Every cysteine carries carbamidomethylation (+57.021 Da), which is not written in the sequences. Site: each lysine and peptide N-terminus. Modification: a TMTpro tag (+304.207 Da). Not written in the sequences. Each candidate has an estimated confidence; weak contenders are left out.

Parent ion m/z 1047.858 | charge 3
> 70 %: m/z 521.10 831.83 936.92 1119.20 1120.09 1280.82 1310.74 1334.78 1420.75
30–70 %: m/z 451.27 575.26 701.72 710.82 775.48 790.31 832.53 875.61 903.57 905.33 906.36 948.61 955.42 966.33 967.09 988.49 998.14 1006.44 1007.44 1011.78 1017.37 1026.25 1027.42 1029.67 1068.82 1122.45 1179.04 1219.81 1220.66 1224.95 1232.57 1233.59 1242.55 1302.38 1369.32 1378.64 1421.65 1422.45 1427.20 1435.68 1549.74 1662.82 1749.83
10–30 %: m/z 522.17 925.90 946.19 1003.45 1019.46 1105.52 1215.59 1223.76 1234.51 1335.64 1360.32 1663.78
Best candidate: TPVVQEFESVELSCIITDSQTSDPR (very strong, 99%)
Elemental formula: C128[13C]7H218N32[15N]2O49S
Monoisotopic mass: 3140.5508 Da
Intensity explained: 45%
Cleavages seen: 13 of 24
Source protein: Junctional adhesion molecule C (JAM3, Q9BX67)
Location: 40-64
Organism: Homo sapiens
Measured neutral mass: 3140.552 Da
Fragment assignments: 575.26 = y5; 790.31 = y7; 905.33 = y8; 1006.44 = y9; 1232.57 = y11; 1019.46 = y18++; 1105.52 = b7; 1420.75 = b10; 1549.74 = b11; 1662.82 = b12; 831.83 = b12++; 1749.83 = b13; 875.61 = b13++; 955.42 = b14++; 1068.82 = b16++; 1119.20 = b17++; 1334.78 = b21++; 1378.64 = b22++; 1435.68 = b23++; 1215.59 = y11-NH3; 1360.32 = y24-NH3++; 946.19 = y17-NH3++ or b14-H2O++; 1003.45 = b15-H2O++ or b15-NH3++; 906.36 = y8 13C; 1007.44 = y9 13C; 1233.59 = y11 13C; 1421.65 = b10 13C; 1663.78 = b12 13C

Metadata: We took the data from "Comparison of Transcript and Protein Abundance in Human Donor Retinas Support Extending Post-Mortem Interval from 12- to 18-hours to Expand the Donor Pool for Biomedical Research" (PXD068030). Organism of origin: Homo sapiens. Experimental condition: material: retina (macular punch inferior to fovea); mixed in multiplex: post-mortem interval 12 h and 18 h, 7 donors; fraction: high pH fraction 21% acetonitrile. Proteins were cut into peptides with trypsin. Instrument: Orbitrap Eclipse; fragmentation: CID. Fragments were measured at unit resolution, so match them within 0.5 m/z.